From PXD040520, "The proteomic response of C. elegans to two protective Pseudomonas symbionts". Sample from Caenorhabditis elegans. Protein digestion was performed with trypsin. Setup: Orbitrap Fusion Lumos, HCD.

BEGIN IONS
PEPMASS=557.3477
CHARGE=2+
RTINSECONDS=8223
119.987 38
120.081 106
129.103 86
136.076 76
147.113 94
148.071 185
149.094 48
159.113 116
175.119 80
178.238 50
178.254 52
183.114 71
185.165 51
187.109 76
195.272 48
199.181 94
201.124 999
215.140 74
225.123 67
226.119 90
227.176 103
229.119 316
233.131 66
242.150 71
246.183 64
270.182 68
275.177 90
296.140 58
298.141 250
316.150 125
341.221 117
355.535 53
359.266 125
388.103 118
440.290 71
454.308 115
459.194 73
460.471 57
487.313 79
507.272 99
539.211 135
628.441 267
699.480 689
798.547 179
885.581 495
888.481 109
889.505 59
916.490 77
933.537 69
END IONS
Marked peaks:
y1 147.113
y2 246.183
y3 359.266
y6 628.441
y7 699.480
y8 798.547
y9 885.581
b2 229.119
b3 316.150
y1-H2O 129.103
b3-H2O 298.141
a2 201.124
internal SV-CO 159.113
internal SV 187.109
internal AGL 242.150
internal GLV 270.182
internal VAGL 341.221
Sequences that fit:
1. DLSVAGLVIVK, probability 0.99
PTMs: none
Elemental formula: C51H92N12O15
Error: +0.3 ppm
Protein match: Aspartyl aminopeptidase (dnpp-1, Q19087)
Location: 131-141
Species: Caenorhabditis elegans
Order taken from the database: D1-L2, G6-V8